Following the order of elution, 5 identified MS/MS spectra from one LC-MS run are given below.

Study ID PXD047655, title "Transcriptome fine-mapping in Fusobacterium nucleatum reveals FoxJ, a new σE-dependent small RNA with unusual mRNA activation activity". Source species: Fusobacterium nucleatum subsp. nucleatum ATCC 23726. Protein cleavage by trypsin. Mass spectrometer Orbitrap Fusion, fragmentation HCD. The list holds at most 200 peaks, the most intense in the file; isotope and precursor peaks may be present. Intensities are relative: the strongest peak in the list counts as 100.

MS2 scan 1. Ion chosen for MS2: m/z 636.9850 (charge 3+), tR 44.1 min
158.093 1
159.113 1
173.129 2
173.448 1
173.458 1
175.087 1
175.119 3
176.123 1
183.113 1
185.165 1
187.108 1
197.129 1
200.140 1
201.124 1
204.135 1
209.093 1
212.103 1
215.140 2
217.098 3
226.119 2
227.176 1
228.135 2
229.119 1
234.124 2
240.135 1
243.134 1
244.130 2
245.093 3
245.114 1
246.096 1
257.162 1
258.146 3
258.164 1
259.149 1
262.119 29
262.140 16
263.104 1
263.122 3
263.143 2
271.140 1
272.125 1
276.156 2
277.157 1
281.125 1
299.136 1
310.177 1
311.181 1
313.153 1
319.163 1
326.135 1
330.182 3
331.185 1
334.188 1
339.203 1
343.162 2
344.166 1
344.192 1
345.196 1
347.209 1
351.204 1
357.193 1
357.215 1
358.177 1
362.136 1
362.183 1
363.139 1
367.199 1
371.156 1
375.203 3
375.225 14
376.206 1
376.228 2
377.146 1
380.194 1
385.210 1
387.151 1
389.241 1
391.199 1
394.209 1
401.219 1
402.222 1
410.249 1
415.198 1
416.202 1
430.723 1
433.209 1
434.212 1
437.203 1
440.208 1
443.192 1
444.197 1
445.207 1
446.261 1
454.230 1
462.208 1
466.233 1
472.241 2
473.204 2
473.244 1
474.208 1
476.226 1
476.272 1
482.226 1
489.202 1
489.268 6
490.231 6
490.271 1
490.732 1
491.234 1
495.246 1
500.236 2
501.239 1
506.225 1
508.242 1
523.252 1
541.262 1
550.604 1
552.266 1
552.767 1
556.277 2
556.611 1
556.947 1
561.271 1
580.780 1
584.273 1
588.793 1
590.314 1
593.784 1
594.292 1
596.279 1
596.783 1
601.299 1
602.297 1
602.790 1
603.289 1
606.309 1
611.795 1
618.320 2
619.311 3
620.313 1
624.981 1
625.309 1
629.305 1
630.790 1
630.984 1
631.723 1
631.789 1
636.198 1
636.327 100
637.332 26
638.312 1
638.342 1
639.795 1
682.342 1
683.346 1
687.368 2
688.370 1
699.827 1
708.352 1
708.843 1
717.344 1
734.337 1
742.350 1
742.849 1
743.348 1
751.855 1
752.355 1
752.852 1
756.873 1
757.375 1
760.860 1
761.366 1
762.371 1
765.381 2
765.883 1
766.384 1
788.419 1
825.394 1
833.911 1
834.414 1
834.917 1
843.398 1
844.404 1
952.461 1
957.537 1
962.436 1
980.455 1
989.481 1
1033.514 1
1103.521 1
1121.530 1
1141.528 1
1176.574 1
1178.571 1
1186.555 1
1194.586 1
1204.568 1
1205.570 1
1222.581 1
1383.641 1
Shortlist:
1. ELHNLRDENTPNSIEK (99%)
Matched peaks: a(2) = 215.14, b(2) = 243.13, y(2)-H2O = 258.15, y(2)-H2O+i = 259.15, y(2) = 276.16, y(2)+i = 277.16, y(6)(2+) = 344.19, b(3)-H2O = 362.18, b(3) = 380.19, y(3) = 389.24, b(7)-H2O(2+) = 430.72, b(4)-H2O = 476.23, y(4) = 476.27, b(8)-H2O(2+) = 495.25, b(9)-H2O(2+) = 552.27, b(9)-H2O(2+)+i = 552.77, y(14)(3+) = 556.28, y(14)(3+)+i = 556.61, y(14)(3+)+2i = 556.95, b(9)(2+) = 561.27, y(5) = 590.31, b(10)-H2O(2+) = 602.79, b(10)-H2O(2+)+i = 603.29, b(10)(2+) = 611.80, precursor-H2O(3+) = 630.98, y(6) = 687.37, y(6)+i = 688.37, b(12)(2+) = 717.34, b(13)-H2O(2+) = 751.86, b(13)-H2O(2+)+i = 752.36, b(13)-H2O(2+)+2i = 752.85, y(13)-NH3(2+) = 756.87, y(13)-NH3(2+)+i = 757.38, b(13)(2+) = 760.86, b(13)(2+)+i = 761.37, y(13)(2+) = 765.38, y(13)(2+)+i = 765.88, y(13)(2+)+2i = 766.38, y(7) = 788.42, y(14)-NH3(2+) = 825.39, y(14)(2+) = 833.91, y(14)(2+)+i = 834.41, y(14)(2+)+2i = 834.92, b(8)-H2O = 989.48, b(9)-H2O = 1103.52, b(9) = 1121.53, a(10) = 1194.59, b(10)-H2O = 1204.57, b(10)-H2O+i = 1205.57, b(10) = 1222.58

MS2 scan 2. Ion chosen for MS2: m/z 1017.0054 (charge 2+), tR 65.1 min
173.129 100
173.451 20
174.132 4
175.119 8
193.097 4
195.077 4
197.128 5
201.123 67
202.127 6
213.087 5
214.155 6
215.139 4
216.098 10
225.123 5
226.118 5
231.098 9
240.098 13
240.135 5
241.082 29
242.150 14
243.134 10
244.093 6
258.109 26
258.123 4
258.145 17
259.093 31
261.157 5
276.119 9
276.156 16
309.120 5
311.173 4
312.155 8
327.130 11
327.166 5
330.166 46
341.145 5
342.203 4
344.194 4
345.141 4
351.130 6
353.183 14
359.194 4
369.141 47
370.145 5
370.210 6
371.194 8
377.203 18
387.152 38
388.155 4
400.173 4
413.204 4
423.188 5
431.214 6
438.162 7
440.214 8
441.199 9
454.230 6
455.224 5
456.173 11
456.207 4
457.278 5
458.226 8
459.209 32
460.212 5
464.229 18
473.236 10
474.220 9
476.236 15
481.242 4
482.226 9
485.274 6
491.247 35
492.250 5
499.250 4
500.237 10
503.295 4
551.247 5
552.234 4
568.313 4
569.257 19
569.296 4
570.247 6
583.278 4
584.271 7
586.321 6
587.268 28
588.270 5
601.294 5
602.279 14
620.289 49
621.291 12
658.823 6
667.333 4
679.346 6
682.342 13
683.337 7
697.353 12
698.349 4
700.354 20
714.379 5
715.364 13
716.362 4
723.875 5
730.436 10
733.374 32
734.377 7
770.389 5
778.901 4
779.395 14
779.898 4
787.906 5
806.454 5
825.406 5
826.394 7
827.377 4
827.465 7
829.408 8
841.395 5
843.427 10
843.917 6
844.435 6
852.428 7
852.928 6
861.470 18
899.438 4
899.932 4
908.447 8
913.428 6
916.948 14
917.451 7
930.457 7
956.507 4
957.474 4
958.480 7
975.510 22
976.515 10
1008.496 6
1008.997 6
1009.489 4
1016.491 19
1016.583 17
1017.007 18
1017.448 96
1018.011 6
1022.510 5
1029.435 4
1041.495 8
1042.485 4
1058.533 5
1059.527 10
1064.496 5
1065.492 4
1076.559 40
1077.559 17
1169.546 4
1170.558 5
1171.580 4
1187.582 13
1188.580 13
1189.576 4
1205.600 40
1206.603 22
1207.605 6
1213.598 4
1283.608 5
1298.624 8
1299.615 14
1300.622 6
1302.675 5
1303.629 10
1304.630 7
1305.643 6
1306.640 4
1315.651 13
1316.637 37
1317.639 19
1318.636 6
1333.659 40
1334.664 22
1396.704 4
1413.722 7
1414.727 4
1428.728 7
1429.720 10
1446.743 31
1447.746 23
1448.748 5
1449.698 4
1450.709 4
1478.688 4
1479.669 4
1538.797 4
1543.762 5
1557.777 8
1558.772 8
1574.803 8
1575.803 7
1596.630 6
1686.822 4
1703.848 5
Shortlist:
1. SIEEQLQETNKIENTEK (99%)
Matched peaks: a(2) = 173.13, a(2)+i = 174.13, b(2) = 201.12, b(2)+i = 202.13, internal ET-H2O = 213.09, internal QL-CO = 214.16, internal IE-CO = 215.14, internal TN = 216.10, internal IE-H2O = 225.12, internal ET = 231.10, internal EQ-H2O = 240.10, internal EE-H2O = 241.08, internal QL = 242.15, internal IE = 243.13, internal EN = 244.09, internal EQ = 258.11, y(2)-H2O = 258.15, internal EE = 259.09, y(2) = 276.16, b(3)-H2O = 312.16, internal ETN-H2O = 327.13, b(3) = 330.17, internal TNK = 344.19, internal ETN = 345.14, internal EQL-H2O = 353.18, y(3)-H2O = 359.19, internal EEQ-H2O = 369.14, internal EEQ-H2O+i = 370.15, internal QLQ = 370.21, internal EQL = 371.19, y(3) = 377.20, internal EEQ = 387.15, internal EEQ+i = 388.16, a(4) = 431.21, b(4)-H2O = 441.20, internal TNKI = 457.28, internal IENT = 458.23, b(4) = 459.21, b(4)+i = 460.21, y(4)-H2O = 473.24, y(4)-NH3 = 474.22, internal NKIE = 485.27, y(4) = 491.25, y(4)+i = 492.25, internal EQLQ = 499.25, internal IEEQ = 500.24, b(5)-H2O = 569.26, b(5)-NH3 = 570.25, b(5) = 587.27, b(5)+i = 588.27, y(5)-H2O = 602.28, y(5) = 620.29, y(5)+i = 621.29, y(11)-NH3(2+) = 658.82, y(11)(2+) = 667.33, b(6)-H2O = 682.34, b(6) = 700.35, y(6)-H2O = 715.36, y(6)-H2O+i = 716.36, y(12)(2+) = 723.88, y(6) = 733.37, y(6)+i = 734.38, y(13)-H2O(2+) = 778.90, y(13)-NH3(2+) = 779.40, y(13)-NH3(2+)+i = 779.90, y(13)(2+) = 787.91, y(14)-H2O(2+) = 843.43, y(14)-NH3(2+) = 843.92, y(14)(2+) = 852.43, y(14)(2+)+i = 852.93, y(7) = 861.47, y(15)(2+) = 916.95, y(15)(2+)+i = 917.45, y(8)-NH3 = 958.48, y(8) = 975.51, y(8)+i = 976.52, precursor-NH3(2+) = 1008.50, precursor-NH3(2+)+i = 1009.00, precursor(2+) = 1017.01, y(9)-NH3 = 1059.53, y(9) = 1076.56, y(9)+i = 1077.56, y(10)-H2O = 1187.58, y(10)-NH3 = 1188.58, y(10)-NH3+i = 1189.58, y(10) = 1205.60, y(10)+i = 1206.60, y(10)+2i = 1207.61, b(11)-NH3 = 1283.61, y(11)-H2O = 1315.65, y(11)-NH3 = 1316.64, y(11)-NH3+i = 1317.64, y(11)-NH3+2i = 1318.64, y(11) = 1333.66, y(11)+i = 1334.66, b(12)-NH3 = 1396.70, b(12) = 1413.72, b(12)+i = 1414.73, y(12)-H2O = 1428.73, y(12)-NH3 = 1429.72, y(12) = 1446.74, y(12)+i = 1447.75, y(12)+2i = 1448.75, y(13)-NH3 = 1557.78, y(13)-NH3+i = 1558.77, y(13) = 1574.80, y(13)+i = 1575.80, y(14)-NH3 = 1686.82, y(14) = 1703.85

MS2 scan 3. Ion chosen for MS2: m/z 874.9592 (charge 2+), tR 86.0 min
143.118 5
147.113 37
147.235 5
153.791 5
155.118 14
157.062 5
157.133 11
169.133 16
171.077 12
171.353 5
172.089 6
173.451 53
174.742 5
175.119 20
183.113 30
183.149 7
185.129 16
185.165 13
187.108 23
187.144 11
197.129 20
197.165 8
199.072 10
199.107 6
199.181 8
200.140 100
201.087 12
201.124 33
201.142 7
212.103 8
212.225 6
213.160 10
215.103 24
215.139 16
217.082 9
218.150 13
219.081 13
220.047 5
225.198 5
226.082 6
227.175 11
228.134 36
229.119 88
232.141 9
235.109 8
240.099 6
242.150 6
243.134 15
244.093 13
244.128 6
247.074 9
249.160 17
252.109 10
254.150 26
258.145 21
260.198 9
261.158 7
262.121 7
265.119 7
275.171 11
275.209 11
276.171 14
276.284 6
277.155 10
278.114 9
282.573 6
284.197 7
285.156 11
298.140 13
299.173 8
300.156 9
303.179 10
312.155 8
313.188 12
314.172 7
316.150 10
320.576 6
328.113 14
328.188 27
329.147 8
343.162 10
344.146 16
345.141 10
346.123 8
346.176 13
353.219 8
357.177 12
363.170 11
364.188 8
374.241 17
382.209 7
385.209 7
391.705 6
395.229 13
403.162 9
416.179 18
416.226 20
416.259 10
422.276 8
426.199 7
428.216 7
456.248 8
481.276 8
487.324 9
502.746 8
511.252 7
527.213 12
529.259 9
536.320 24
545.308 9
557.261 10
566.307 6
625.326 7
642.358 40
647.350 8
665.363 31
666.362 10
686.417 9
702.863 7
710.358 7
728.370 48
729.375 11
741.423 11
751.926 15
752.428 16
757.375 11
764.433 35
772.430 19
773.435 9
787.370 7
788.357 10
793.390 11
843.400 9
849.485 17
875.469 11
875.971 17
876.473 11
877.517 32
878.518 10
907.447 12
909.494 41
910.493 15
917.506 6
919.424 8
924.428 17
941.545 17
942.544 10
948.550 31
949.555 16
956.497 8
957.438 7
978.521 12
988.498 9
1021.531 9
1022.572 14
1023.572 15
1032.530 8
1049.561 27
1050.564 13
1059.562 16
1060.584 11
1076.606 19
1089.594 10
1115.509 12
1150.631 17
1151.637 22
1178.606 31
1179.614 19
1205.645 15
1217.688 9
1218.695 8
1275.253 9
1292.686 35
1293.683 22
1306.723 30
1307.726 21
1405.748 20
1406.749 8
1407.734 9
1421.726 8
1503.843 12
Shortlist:
1. IDVESEQALVENFKK (99%)
Matched peaks: y(1) = 147.11, a(2) = 201.12, b(2) = 229.12, y(2) = 275.21, internal ALV = 284.20, internal VES-H2O = 298.14, internal QAL = 313.19, internal VES = 316.15, internal ESE-H2O = 328.11, b(3) = 328.19, internal EQA = 329.15, internal VEN = 343.16, internal DVE = 344.15, internal SEQ = 345.14, internal ESE = 346.12, internal SEQA = 416.18, y(3) = 422.28, internal LVEN = 456.25, y(4) = 536.32, y(5)-H2O = 647.35, y(5) = 665.36, y(5)+i = 666.36, y(12)-NH3(2+) = 702.86, y(6) = 764.43, b(14)-NH3(2+) = 793.39, y(7) = 877.52, y(7)+i = 878.52, y(8) = 948.55, y(8)+i = 949.56, y(9) = 1076.61, y(10) = 1205.65, y(11) = 1292.69, y(11)+i = 1293.68, y(12) = 1421.73

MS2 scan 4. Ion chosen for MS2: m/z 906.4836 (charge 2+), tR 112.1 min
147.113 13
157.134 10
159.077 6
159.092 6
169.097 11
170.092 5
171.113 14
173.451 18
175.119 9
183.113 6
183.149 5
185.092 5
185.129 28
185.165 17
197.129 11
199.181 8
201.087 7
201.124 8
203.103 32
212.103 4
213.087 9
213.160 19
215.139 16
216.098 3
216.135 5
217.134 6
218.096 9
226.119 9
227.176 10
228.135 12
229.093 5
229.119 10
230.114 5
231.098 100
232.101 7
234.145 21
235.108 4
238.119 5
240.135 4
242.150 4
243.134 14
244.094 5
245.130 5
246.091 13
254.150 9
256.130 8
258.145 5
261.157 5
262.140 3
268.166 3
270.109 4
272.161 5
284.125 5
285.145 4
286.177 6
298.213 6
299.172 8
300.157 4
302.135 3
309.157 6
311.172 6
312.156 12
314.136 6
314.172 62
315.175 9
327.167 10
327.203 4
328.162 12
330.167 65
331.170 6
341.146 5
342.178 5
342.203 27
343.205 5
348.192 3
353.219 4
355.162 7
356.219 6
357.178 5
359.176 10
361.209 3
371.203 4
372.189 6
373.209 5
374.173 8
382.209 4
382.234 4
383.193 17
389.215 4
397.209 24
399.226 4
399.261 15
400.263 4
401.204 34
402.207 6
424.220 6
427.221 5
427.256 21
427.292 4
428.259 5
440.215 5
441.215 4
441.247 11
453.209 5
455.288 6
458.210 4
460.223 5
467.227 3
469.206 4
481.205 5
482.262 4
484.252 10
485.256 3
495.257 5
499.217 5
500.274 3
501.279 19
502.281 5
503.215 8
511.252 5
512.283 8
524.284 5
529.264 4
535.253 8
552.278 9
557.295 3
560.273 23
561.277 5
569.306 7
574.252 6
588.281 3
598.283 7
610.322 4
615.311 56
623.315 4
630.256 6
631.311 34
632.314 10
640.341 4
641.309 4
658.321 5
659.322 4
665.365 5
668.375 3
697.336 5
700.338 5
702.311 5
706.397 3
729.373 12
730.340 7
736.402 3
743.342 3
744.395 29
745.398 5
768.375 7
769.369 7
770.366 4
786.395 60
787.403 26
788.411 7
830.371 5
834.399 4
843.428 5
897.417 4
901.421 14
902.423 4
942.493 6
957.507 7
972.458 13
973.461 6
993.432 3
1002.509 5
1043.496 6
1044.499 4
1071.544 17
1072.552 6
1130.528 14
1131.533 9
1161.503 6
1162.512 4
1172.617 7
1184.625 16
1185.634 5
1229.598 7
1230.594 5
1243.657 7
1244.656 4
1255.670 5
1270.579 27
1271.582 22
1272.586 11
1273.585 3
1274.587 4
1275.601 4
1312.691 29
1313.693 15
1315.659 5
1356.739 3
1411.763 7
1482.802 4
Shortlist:
1. TEVAVGALNNVIAYYSK (99%)
Matched peaks: y(1) = 147.11, a(2) = 203.10, b(2)-H2O = 213.09, y(2)-H2O = 216.14, internal AVG = 228.14, b(2) = 231.10, b(2)+i = 232.10, y(2) = 234.15, internal GAL = 242.15, internal ALN = 299.17, internal EVA = 300.16, b(3)-H2O = 312.16, internal NVI = 327.20, internal NNV = 328.16, b(3) = 330.17, b(3)+i = 331.17, internal LNN = 342.18, internal IAY = 348.19, a(4) = 373.21, b(4)-H2O = 383.19, y(3) = 397.21, internal EVAV = 399.23, b(4) = 401.20, b(4)+i = 402.21, internal LNNV = 441.25, b(5)-H2O = 482.26, b(5) = 500.27, internal IAYY = 511.25, b(6) = 557.30, y(4) = 560.27, y(4)+i = 561.28, b(7)-H2O = 610.32, y(5) = 631.31, y(5)+i = 632.31, y(6) = 744.40, y(6)+i = 745.40, y(8) = 957.51, y(9) = 1071.54, y(9)+i = 1072.55, y(10) = 1184.63, y(10)+i = 1185.63, y(11) = 1255.67, y(12) = 1312.69, y(12)+i = 1313.69, y(13) = 1411.76, y(14) = 1482.80

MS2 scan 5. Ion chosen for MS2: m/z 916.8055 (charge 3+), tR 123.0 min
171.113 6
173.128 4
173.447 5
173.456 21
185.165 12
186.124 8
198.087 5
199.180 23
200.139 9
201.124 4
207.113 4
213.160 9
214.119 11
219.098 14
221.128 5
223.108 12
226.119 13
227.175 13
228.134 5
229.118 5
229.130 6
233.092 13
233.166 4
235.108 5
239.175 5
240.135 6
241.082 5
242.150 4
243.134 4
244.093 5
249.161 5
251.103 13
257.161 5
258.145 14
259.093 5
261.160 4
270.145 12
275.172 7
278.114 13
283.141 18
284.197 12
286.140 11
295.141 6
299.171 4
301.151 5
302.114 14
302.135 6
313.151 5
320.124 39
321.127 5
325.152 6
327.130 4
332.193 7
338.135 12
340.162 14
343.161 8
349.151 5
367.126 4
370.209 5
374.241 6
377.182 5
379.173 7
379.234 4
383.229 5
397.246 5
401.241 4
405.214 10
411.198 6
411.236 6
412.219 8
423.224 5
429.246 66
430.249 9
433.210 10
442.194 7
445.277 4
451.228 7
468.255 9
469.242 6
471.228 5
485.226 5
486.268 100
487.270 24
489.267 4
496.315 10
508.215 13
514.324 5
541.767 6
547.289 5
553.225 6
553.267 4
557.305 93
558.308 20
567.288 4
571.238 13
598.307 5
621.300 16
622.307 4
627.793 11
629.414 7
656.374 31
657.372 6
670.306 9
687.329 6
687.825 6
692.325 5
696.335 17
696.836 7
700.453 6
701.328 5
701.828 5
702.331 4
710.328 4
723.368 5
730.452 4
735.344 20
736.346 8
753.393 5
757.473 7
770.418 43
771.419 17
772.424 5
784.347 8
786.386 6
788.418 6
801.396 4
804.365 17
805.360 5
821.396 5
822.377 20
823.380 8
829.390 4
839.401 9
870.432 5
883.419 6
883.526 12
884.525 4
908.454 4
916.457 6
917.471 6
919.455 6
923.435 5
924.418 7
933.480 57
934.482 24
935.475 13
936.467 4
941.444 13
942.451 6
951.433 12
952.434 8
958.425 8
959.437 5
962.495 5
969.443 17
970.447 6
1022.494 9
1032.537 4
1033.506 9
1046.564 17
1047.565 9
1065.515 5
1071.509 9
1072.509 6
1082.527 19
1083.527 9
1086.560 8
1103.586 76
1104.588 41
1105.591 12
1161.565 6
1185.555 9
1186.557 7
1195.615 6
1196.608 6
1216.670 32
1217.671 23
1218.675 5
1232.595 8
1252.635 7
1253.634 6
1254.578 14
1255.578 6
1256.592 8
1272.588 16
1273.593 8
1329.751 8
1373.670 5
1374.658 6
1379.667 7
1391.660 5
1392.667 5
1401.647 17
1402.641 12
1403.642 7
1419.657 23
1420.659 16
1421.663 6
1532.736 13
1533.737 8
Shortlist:
1. YSSLPSGHELNSFILGLYNVAGPGQK (99%)
Matched peaks: internal LG = 171.11, internal SL-CO = 173.13, internal NV-CO = 186.12, internal IL-CO = 199.18, internal LN-CO = 200.14, internal SL = 201.12, internal SF-CO = 207.11, internal NV = 214.12, a(2) = 223.11, internal AGP = 226.12, internal IL = 227.18, internal LN = 228.13, b(2)-H2O = 233.09, internal FI-CO = 233.17, internal SF = 235.11, internal EL = 243.13, b(2) = 251.10, y(2)-H2O = 257.16, y(2)-NH3 = 258.15, internal FI = 261.16, y(2) = 275.17, internal YN = 278.11, internal PGQ = 283.14, internal ILG = 284.20, b(3)-H2O = 320.12, b(3)-H2O+i = 321.13, y(3) = 332.19, b(3) = 338.14, internal GPGQ = 340.16, internal NSF = 349.15, internal YNV = 377.18, internal PSGH = 379.17, y(4)-H2O = 411.24, y(4)-NH3 = 412.22, y(4) = 429.25, y(4)+i = 430.25, b(4)-H2O = 433.21, y(5)-NH3 = 469.24, y(5) = 486.27, y(5)+i = 487.27, internal PSGHE = 508.22, y(6) = 557.31, y(6)+i = 558.31, internal PSGHEL = 621.30, internal PSGHEL+i = 622.31, b(12)-H2O(2+) = 627.79, y(7) = 656.37, y(7)+i = 657.37, b(7) = 692.33, b(13)-H2O(2+) = 701.33, b(13)-H2O(2+)+i = 701.83, b(13)-H2O(2+)+2i = 702.33, b(13)(2+) = 710.33, y(8)-NH3 = 753.39, y(8) = 770.42, y(8)+i = 771.42, y(8)+2i = 772.42, b(8) = 829.39, y(9) = 933.48, y(9)+i = 934.48, b(9) = 958.43, b(9)+i = 959.44, y(10) = 1046.56, y(10)+i = 1047.57, b(10) = 1071.51, b(10)+i = 1072.51, y(11)-NH3 = 1086.56, y(11) = 1103.59, y(11)+i = 1104.59, y(11)+2i = 1105.59, b(11) = 1185.56, b(11)+i = 1186.56, y(12) = 1216.67, y(12)+i = 1217.67, y(12)+2i = 1218.68, b(12)-H2O = 1254.58, b(12)-H2O+i = 1255.58, b(12)-H2O+2i = 1256.59, b(12) = 1272.59, b(12)+i = 1273.59, y(13) = 1329.75, a(13) = 1391.66, a(13)+i = 1392.67, b(13)-H2O = 1401.65, b(13)-H2O+i = 1402.64, b(13)-H2O+2i = 1403.64, b(13) = 1419.66, b(13)+i = 1420.66, b(13)+2i = 1421.66, b(14) = 1532.74, b(14)+i = 1533.74